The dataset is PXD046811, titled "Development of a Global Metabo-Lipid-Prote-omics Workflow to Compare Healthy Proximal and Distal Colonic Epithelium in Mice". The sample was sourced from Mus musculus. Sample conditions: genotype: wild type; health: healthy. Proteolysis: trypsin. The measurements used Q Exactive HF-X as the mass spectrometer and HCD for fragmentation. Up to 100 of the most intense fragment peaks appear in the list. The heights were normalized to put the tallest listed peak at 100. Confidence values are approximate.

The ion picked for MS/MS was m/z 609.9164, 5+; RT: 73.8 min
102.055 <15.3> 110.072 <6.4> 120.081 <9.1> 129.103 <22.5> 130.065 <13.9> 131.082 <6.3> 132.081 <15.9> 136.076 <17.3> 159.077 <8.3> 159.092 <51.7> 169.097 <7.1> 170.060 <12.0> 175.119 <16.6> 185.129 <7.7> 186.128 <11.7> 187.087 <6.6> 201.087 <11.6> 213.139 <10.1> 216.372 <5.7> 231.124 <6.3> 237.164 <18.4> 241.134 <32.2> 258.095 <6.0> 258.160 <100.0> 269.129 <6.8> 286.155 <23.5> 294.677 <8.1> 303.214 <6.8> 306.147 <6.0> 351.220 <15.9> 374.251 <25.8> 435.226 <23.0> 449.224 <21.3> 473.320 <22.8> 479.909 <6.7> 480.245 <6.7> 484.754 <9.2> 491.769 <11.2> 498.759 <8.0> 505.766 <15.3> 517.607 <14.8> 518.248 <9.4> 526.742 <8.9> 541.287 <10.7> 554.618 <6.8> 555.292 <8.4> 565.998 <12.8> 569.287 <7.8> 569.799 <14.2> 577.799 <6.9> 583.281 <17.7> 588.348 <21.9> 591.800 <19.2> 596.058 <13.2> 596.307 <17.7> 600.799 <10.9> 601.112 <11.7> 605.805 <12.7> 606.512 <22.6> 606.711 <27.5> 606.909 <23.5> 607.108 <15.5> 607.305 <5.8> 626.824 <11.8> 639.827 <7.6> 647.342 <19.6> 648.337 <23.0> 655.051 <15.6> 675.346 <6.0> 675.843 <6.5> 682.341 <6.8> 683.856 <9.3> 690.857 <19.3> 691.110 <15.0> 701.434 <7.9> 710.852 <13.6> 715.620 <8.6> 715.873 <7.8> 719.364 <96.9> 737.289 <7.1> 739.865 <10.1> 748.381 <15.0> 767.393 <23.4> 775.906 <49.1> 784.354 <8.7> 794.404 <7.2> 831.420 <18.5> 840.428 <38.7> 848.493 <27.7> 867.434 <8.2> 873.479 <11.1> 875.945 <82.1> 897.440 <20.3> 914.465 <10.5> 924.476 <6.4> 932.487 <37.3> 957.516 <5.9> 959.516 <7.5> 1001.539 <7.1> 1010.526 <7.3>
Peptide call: WVGGKHPC[Carbamidomethyl]FIIAEIGQNHQGDIDVAKR (prob. 0.99)
Modifications: carbamidomethylation on C8 | Formula: C135H209N41O38S | Monoisotopic mass: 3044.5403 Da | Precursor mass error: +1.7 ppm | Explained intensity: 65% | Backbone bonds with an ion: 18 of 26 | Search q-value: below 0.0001 | Protein match: N-acetylneuraminate-9-phosphate synthase (Nans, Q99J77) | Location: 12-38 | Protein's organism: Mus musculus
Identified fragments: 258.160 = a2+; 719.364 = y13++; 875.945 = y16++; 159.092 = imm(W); 775.906 = y14++; 840.428 = y15++; 932.487 = y17++; 606.711 = precursor-NH3^5 iso1; 374.251 = y3+; 286.155 = b2+; 606.909 = precursor-NH3^5 iso2; 767.393 = y14-NH3++; 648.337 = b11++; 473.320 = y4+; 606.512 = precursor-NH3^5; 588.348 = y5+; 647.342 = b6-H2O+; 690.857 = y12++; 591.800 = b10++; 831.420 = y15-H2O++; 237.164 = y4++; 583.281 = b10-NH3++; 175.119 = y1+; 351.220 = y6++; 607.108 = precursor-NH3^5 iso3; 102.055 = imm(E); 748.381 = b13++; 517.607 = y14+++; 569.799 = y10++; 710.852 = y13-NH3++; 626.824 = y11++; 201.087 = int. AE; 873.479 = y8+; 739.865 = b13-NH3++; 683.856 = b12++; 120.081 = imm(F); 526.742 = b9-NH3++; 867.434 = y16-NH3++; 294.677 = y5++; 701.434 = y6+; 185.129 = int. IA; 639.827 = b11-NH3++; 794.404 = y21+++; 1001.539 = y9+; 682.341 = b18+++; 303.214 = y2+; 480.245 = y13+++ iso1; 479.909 = y13+++; 675.843 = b12-NH3++ iso1; 110.072 = imm(H); 675.346 = b12-NH3++